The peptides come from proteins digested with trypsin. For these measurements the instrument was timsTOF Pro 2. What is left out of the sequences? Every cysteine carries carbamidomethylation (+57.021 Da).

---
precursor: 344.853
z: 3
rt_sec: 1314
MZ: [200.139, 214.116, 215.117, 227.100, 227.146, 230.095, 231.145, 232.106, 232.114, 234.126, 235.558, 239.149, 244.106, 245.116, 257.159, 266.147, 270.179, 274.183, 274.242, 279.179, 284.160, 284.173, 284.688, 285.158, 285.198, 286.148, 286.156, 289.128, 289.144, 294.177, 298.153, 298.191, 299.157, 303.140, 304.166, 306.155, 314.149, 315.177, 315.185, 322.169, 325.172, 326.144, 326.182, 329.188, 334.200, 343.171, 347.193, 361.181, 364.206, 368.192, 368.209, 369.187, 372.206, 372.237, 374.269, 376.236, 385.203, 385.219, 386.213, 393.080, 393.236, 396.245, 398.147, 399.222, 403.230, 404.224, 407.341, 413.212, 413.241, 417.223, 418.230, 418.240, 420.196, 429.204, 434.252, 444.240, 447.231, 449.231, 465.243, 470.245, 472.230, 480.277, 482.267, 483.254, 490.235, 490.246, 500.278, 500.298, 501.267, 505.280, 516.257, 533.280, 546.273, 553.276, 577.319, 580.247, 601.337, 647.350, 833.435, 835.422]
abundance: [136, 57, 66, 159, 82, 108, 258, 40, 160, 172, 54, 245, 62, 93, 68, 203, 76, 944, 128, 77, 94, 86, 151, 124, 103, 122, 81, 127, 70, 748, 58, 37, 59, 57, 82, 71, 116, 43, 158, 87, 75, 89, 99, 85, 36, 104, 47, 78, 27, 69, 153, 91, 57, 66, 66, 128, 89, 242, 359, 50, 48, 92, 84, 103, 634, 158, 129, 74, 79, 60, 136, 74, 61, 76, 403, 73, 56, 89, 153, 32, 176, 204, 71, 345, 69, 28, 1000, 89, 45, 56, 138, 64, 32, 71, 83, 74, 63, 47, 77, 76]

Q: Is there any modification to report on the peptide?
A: No, none to report.

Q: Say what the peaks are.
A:
200.14	b2+
257.16	y2-NH3+
274.18	y2+
315.18	y5-H2O++
368.21	b3-H2O+
369.19	b3-NH3+
385.22	y3-H2O+
386.21	b3+
403.23	y3+
417.22	y6++
482.27	y4-H2O+
483.25	y4-NH3+
500.28	y4+
516.26	b4-NH3+
533.28	b4+
647.35	y5+
833.44	y6+

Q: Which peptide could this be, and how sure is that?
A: AKWFPEVR, probability 90%

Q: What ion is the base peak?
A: It is y4+ at m/z 500.278: the last 4 residues (PEVR), charge 1+.

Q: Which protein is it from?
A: Ras-related C3 botulinum toxin substrate 2 (Rac2, Q05144), residues 95 to 102.

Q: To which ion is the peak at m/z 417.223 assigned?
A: That peak, m/z 417.223, is y6++: the last 6 residues (WFPEVR), charge 2+.

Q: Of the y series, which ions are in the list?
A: y2, y3, y4, y5 and y6.